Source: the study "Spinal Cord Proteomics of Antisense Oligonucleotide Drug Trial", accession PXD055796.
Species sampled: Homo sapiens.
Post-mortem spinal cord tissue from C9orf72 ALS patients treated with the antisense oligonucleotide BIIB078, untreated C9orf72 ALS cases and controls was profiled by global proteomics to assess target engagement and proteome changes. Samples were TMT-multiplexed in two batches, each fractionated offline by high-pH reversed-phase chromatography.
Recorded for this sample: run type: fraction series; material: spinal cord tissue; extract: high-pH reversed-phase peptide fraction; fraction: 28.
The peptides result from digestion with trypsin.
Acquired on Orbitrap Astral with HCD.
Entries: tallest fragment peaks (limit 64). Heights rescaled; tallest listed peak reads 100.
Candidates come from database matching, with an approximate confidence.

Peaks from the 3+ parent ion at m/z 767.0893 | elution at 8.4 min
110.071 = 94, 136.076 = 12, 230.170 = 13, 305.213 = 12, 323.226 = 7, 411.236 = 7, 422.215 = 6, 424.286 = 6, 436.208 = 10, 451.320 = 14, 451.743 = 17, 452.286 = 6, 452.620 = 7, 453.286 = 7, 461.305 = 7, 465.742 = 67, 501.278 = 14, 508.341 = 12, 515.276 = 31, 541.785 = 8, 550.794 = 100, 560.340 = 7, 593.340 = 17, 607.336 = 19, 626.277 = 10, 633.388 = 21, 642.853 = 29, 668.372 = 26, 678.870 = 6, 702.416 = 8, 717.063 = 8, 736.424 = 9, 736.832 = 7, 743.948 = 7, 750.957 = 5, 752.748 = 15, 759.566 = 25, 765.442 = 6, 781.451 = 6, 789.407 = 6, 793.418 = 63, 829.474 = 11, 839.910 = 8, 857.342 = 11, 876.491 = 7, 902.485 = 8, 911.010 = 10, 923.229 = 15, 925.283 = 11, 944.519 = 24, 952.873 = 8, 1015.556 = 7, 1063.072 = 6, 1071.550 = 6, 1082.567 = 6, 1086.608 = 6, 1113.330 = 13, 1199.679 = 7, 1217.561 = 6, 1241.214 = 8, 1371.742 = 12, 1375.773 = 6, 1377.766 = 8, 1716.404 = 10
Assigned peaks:
451.320 → y1 +K(+304.21)
508.341 → y2 +G
668.372 → y3 +C(+57.02)
781.451 → y4 +L
944.519 → y5 +Y
1015.556 → y6 +A
1199.679 → y8 +LA
461.305 → b2 +(+304.21)-GV
633.388 → b4 +TA
793.418 → b5 +C(+57.02)
465.742 → b6²⁺ +H
515.276 → b7²⁺ +V
550.794 → b8²⁺ +A
607.336 → b9²⁺ +L
642.853 → b10²⁺ +A
1082.567 → b8-H2O
541.785 → b8-H2O²⁺
110.071 → Imm-H
136.076 → Imm-Y
305.213 → tag ion
Best hit: (+304.21)-GVTAC(+57.02)HVALAAYLC(+57.02)GK(+304.21) (0.99)
Formula: C89[13C]14H169N23[15N]4O27S2; Precursor error: -0.6 ppm; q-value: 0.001; Source protein: Thiosulfate sulfurtransferase (TST, Q16762); Position in protein: 251-266; Protein's organism: Homo sapiens; Measured neutral mass: 2298.246 Da